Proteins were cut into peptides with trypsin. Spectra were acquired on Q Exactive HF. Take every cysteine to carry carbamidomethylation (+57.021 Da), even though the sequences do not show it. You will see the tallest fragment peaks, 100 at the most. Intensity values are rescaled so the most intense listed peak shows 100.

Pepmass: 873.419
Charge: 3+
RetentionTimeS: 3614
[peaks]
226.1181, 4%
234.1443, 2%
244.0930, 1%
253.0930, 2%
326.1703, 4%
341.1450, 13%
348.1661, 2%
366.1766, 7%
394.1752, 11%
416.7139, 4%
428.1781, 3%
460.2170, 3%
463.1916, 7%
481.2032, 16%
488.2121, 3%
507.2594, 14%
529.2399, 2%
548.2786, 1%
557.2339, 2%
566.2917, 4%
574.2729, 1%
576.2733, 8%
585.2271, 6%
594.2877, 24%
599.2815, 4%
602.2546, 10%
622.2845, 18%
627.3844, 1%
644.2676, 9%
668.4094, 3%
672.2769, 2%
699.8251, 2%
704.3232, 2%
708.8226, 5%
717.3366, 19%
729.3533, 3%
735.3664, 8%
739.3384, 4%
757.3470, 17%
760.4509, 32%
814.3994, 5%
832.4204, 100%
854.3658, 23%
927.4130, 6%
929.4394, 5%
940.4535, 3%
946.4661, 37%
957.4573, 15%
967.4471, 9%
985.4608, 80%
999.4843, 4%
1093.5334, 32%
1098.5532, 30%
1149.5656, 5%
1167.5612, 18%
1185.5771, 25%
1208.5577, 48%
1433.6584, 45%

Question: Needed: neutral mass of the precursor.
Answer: Take the m/z, subtract 1.00728, multiply what remains by 3, and you get 2617.235 Da.

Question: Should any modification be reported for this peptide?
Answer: No, nothing to report.

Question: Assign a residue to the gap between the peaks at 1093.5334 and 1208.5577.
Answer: The step is 115.0243; aspartate (D) has residue mass 115.0269 and matches it.

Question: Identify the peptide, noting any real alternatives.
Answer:
* EVHDIYDLLSPQDFNPLDLCSK [0.99]

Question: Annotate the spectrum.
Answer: y2 (234.1443); y3 (394.1752); y4 (507.2594); y5 (622.2845); y6 (735.3664); y7 (832.4204); y7(2+) (416.7139); y8 (946.4661); y9 (1093.5334); y10 (1208.5577); y12 (1433.6584); y12(2+) (717.3366); b3 (366.1766); b4 (481.2032); b5 (594.2877); b6 (757.3470); b8 (985.4608); b9 (1098.5532); b10 (1185.5771); y8-NH3 (929.4394); y12-NH3(2+) (708.8226); b3-H2O (348.1661); b4-H2O (463.1916); b5-H2O (576.2733); b6-H2O (739.3384); b7-H2O (854.3658); b8-H2O (967.4471); b10-H2O (1167.5612); a5 (566.2917); a6 (729.3533); internal PQ (226.1181); internal QD (244.0930); internal HD (253.0930); internal PLD (326.1703); internal PQD (341.1450); internal SPQD (428.1781); internal PQDF (488.2121); internal HDIY (529.2399); internal PLDLC (599.2815); internal PQDFN (602.2546)